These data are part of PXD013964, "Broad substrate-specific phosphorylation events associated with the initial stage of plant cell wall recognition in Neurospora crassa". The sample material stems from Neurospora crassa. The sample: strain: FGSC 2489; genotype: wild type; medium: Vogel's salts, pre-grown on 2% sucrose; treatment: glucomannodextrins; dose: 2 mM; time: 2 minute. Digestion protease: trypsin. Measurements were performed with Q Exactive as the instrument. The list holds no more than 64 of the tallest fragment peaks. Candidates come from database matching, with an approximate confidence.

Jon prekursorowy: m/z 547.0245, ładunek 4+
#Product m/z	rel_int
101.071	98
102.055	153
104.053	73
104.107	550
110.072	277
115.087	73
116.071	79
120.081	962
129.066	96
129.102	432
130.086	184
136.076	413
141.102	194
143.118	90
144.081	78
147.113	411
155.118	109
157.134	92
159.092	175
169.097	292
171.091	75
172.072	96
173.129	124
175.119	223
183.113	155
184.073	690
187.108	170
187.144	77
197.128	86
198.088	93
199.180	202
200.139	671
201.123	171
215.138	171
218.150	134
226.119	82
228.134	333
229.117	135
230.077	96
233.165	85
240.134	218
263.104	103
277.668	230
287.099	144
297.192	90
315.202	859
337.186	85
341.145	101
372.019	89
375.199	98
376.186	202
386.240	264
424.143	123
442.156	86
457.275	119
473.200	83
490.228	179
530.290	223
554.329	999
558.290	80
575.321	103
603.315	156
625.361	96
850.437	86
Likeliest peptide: NLFDLLGNDVEDNTAPAAPAK (0.99)
Theoretical neutral mass: 2184.0699 Da | Error: -0.4 ppm | Explained intensity: 61% | Bond coverage: 11 of 20
Marked peaks:
554.329: y6
120.081: imm. F
315.202: y3
200.139: a2
129.102: y1-H2O
147.113: y1
228.134: b2
169.097: AP internal
386.240: y4
277.668: y6^2
240.134: APA internal
376.186: LFD internal
141.102: AP-CO internal
130.086: y1-NH3
490.228: b4
201.123: y2-NH3
603.315: b5
102.055: imm. E
287.099: GND internal
229.117: DL internal
218.150: y2
457.275: y5
263.104: FD internal
575.321: a5
375.199: b3
625.361: y7
172.072: GN internal
230.077: ND internal
297.192: y3-H2O
337.186: PAAP internal
473.200: b4-NH3